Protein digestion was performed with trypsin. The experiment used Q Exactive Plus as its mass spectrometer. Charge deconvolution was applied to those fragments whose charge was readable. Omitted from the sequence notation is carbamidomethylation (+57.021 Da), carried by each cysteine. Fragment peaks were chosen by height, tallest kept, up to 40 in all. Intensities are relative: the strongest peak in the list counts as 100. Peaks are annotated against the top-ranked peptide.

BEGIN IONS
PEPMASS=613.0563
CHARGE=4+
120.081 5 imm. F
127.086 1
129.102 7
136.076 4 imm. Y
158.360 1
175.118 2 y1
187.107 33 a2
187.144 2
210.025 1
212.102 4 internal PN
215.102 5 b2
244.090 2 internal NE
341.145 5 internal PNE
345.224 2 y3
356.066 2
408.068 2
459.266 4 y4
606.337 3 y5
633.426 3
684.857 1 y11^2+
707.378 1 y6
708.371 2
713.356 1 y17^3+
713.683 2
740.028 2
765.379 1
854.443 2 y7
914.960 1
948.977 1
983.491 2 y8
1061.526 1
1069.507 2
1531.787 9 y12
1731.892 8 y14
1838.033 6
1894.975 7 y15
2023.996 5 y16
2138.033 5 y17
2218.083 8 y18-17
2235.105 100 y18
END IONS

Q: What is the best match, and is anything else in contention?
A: DVPNEYSIYKEKEFTFNGIR - 99%

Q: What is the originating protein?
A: D-alanyl-D-alanine carboxypeptidase DacA (dacA, P0AEB4), residues 204 to 223.

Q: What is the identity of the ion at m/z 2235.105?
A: The peak at m/z 2235.105 is the ion y18, which here means the last 18 residues (PNEYSIYKEKEFTFNGIR), charge 1+.